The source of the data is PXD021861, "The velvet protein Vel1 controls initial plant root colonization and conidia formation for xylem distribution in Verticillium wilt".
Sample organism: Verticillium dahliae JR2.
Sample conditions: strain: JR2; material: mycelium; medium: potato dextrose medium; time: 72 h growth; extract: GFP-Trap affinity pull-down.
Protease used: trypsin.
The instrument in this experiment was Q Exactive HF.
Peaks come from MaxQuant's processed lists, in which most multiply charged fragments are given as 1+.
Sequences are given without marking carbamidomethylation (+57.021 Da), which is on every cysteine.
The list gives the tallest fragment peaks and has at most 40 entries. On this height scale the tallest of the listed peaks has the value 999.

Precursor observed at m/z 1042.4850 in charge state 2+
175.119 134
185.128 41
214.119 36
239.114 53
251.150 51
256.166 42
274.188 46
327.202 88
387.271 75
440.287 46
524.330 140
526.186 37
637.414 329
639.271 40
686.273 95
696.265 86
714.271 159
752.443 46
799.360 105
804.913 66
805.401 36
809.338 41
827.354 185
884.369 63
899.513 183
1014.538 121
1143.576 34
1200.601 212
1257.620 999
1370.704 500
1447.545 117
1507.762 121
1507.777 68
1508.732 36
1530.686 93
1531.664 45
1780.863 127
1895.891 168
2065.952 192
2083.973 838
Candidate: STN[Deamidated]GDTHLGGEDFDIHLVR (confidence 0.98)
Mods: deamidation on N3
Formula: C88H134N26O33
Mass error: -2.5 ppm
Explained intensity: 84%
Bond coverage: 16 of 18
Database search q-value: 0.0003
Taxon: Verticillium dahliae
Residues the ladder does not order: S1-T2, G4-D5
Marked peaks:
m/z 1257.620: y11
m/z 2083.973: p
m/z 1370.704: y12
m/z 637.414: y5
m/z 1200.601: y10
m/z 827.354: b8
m/z 899.513: y7
m/z 1895.891: y17
m/z 714.271: b7
m/z 524.330: y4
m/z 175.119: y1
m/z 1780.863: y16
m/z 1507.762: y13
m/z 1014.538: y8
m/z 799.360: a8
m/z 686.273: a7
m/z 696.265: b7-18
m/z 387.271: y3
m/z 804.913: y14^2
m/z 884.369: b9
m/z 239.114: internal-TH
m/z 251.150: internal-HL
m/z 752.443: y6
m/z 274.188: y2
m/z 809.338: b8-18
m/z 1143.576: y9